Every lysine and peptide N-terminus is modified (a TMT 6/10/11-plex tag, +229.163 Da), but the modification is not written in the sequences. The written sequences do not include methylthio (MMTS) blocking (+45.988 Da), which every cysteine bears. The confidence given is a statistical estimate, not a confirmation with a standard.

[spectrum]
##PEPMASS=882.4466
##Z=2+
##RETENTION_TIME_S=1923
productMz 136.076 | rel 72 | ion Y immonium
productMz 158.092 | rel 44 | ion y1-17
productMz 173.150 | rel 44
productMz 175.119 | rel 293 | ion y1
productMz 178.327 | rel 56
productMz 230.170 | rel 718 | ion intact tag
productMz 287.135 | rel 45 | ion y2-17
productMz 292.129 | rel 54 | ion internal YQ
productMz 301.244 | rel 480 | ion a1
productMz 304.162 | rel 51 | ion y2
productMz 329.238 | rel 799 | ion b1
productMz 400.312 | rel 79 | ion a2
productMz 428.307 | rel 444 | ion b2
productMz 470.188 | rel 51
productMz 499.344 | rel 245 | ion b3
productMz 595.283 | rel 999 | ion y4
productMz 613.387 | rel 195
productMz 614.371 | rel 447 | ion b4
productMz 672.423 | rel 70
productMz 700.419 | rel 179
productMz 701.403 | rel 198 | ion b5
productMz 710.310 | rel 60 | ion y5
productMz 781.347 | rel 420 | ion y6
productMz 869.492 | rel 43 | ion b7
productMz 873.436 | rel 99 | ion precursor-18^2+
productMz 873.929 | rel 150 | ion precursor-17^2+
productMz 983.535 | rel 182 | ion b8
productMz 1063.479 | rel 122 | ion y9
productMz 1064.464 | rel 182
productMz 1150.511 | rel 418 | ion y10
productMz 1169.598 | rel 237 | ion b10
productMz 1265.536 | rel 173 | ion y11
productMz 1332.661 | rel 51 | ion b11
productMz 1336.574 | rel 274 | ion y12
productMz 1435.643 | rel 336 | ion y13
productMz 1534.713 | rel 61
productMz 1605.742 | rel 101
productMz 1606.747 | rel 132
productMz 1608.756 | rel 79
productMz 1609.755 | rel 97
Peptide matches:
- VVAN(+0.98)SPANADYQER: 98%
PTMs: deamidation on N4 | Chemical formula: C72[13C]4H119N20[15N]O27 | Precursor error: +5.5 ppm | Intensity explained: 86% | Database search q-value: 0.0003 | Precursor neutral mass: 1762.879 Da | Order not fixed by the main ion series: P6-A7

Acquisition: Source species: Mus musculus. Experimental condition: strain: C57BL/6J; material: quadriceps muscle; extract: TiO2 phosphopeptide enrichment (acetyl-lysine flow-through); sex: male; mixed groups: young, aged, aged + Corylin, pooled reference. Proteins were subjected to digestion with trypsin. These spectra were measured on Orbitrap Fusion Lumos.